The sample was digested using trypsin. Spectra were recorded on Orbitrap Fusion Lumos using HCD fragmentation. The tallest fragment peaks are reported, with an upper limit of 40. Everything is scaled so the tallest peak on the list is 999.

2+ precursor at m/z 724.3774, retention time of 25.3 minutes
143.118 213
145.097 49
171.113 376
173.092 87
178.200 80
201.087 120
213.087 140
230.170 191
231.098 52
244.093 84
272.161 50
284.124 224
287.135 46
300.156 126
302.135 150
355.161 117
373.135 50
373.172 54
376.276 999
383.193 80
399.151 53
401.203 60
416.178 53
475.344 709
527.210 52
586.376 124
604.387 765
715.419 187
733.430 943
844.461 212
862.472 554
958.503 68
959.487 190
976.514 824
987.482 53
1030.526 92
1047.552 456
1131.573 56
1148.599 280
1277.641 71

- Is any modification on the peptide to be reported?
  Yes, list a TMT 6/10/11-plex tag on K11.

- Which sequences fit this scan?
  VAETANEEEVK(+229.16) - confident

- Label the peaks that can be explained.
  376.276 y1+ | 475.344 y2+ | 604.387 y3+ | 733.430 y4+ | 862.472 y5+ | 976.514 y6+ | 1047.552 y7+ | 1148.599 y8+ | 1277.641 y9+ | 171.113 b2+ | 300.156 b3+ | 401.203 b4+ | 586.376 y3-H2O+ | 715.419 y4-H2O+ | 844.461 y5-H2O+ | 958.503 y6-H2O+ | 959.487 y6-NH3+ | 1030.526 y7-NH3+ | 1131.573 y8-NH3+ | 383.193 b4-H2O+ | 143.118 a2+ | 272.161 a3+ | 145.097 internal TA-CO | 173.092 internal TA | 201.087 internal AE | 213.087 internal ET-H2O | 231.098 internal ET | 244.093 internal NE | 284.124 internal AET-H2O | 287.135 internal TAN | 302.135 internal AET | 373.135 internal NEE | 373.172 internal AETA | 416.178 internal ETAN | 230.170 cleaved tag

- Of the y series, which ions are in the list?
  y1, y2, y3, y4, y5, y6, y7, y8 and y9.

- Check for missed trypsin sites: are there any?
  No, none.

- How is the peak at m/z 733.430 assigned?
  The ion observed at m/z 733.430 is y4+. It represents the last 4 residues (EEVK), charge 1+.